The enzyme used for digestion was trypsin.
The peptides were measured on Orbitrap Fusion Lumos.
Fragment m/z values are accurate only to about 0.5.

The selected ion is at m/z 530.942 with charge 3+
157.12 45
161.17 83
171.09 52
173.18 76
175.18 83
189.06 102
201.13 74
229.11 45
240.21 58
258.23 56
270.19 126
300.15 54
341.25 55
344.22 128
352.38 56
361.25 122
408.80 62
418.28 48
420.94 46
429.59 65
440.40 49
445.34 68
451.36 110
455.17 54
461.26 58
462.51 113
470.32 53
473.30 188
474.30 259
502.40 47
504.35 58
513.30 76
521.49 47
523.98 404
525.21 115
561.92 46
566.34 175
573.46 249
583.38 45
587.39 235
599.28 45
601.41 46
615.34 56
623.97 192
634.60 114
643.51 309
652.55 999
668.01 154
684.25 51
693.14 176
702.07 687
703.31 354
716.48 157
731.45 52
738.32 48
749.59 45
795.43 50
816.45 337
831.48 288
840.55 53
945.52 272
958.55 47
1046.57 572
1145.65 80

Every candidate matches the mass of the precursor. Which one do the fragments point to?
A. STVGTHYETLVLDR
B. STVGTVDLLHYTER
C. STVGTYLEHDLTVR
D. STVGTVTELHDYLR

Answer D: STVGTVTELHDYLR. Matched b and y fragment ions: 12 for A, 9 for B, 7 for C and 18 for D.

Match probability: 99%
What each peak is:
  652.55 y11++ or b12++
  702.07 y12++
  1046.57 y8
  523.98 y8++
  816.45 y6
  643.51 b12-H2O++ or y11-H2O++
  945.52 y7
  573.46 y9++
  623.97 y10++
  473.30 y7++
  693.14 y12-H2O++
  566.34 y4
  270.19 b3-H2O or y2-H2O
  451.36 y3
  189.06 b2
  161.17 a2
  175.18 y1
  1145.65 y9
  513.30 b10++
  408.80 y6++
  504.35 b10-H2O++
  352.38 y5++
  171.09 b2-H2O
  418.28 a5
  561.92 b11-H2O++
  157.12 y1-H2O